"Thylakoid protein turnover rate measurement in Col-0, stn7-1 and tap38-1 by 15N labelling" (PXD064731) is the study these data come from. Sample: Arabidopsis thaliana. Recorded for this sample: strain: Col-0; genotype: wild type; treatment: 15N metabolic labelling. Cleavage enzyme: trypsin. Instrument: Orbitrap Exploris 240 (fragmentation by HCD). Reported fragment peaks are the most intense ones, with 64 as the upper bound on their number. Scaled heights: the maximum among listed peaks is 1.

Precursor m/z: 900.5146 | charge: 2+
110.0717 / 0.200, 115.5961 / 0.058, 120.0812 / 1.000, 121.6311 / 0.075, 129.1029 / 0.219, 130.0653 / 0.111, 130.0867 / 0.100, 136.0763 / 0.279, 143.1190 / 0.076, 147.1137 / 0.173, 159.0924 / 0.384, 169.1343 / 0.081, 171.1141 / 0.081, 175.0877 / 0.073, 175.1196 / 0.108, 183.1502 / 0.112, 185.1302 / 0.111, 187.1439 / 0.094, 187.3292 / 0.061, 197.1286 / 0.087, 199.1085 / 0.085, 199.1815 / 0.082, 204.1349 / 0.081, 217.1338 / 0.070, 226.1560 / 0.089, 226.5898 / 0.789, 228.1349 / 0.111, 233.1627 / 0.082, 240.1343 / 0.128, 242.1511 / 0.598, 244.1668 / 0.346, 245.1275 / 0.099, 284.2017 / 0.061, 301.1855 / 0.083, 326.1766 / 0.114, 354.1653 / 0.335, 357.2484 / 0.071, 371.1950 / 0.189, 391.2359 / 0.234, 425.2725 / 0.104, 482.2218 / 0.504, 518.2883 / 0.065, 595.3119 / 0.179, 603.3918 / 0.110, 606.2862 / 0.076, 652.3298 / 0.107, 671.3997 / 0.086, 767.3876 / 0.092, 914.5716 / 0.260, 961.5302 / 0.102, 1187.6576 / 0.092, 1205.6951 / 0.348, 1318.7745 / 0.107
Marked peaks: y1 = 147.1137, y2 = 244.1668, y3 = 391.2359, y5 = 603.3918, y8 = 914.5716, y11 = 1205.6951, y12 = 1318.7745, b3 = 354.1653, b4 = 482.2218, b5 = 595.3119, b6 = 652.3298, y1-H2O = 129.1029, y1-NH3 = 130.0867, y2-H2O = 226.1560, a3 = 326.1766, int. LG-CO = 143.1190, int. LG = 171.1141, int. PT = 199.1085, int. FP-CO = 217.1338, int. LQ = 242.1511, int. FP = 245.1275, int. ELQ = 371.1950, immonium F = 120.0812
Match: (pyro)-QELQLGSFPTILVFPK
P(correct): 0.90
Calculated monoisotopic mass: 1798.9869 Da; Precursor mass error: +15.4 ppm; Share of listed intensity explained: 58%; Backbone bonds with an ion: 9 of 15; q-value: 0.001; Order not fixed by the main ion series: Q1-L3, S7-F8, P9-I11, L12-V13